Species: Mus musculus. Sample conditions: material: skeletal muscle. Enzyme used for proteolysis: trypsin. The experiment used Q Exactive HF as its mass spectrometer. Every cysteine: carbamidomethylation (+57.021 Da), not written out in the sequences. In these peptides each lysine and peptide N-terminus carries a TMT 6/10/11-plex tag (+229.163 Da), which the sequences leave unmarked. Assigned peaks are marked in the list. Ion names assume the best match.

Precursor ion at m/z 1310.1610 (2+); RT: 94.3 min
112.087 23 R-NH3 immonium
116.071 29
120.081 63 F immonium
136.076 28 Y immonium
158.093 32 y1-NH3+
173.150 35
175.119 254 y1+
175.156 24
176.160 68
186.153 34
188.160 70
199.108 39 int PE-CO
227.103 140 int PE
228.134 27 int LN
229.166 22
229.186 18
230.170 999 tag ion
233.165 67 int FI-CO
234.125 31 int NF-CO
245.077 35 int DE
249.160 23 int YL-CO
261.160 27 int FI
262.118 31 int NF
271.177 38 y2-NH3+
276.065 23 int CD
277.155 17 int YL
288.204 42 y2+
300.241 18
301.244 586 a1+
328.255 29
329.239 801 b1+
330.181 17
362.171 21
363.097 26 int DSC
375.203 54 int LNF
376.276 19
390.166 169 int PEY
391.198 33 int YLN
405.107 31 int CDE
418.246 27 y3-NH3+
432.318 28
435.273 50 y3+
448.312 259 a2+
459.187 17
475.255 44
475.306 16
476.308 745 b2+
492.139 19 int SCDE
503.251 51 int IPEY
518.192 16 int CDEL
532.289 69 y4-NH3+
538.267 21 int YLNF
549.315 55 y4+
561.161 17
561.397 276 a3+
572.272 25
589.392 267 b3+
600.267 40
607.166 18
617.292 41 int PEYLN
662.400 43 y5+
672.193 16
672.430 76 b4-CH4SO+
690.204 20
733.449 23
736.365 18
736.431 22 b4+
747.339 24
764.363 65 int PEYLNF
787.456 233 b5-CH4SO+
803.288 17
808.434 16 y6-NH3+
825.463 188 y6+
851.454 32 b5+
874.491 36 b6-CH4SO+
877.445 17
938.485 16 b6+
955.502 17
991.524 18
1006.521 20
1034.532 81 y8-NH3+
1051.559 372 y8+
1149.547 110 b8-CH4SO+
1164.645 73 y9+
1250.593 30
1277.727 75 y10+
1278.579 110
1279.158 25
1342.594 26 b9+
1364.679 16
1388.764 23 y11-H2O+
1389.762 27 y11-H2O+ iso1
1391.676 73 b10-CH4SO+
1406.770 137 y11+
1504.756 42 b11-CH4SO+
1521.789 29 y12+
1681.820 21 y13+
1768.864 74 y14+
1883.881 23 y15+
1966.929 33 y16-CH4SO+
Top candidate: VFIM(+15.99)DSCDELIPEYLNFIR
How sure: high
Modified residues: oxidation on M4; Precursor error: +4.2 ppm; Share of listed intensity explained: 88%; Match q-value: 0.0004; Source protein: Heat shock protein HSP 90-beta (Hsp90ab1, P11499); Taxon: Mus musculus; Order taken from the database: P12-E13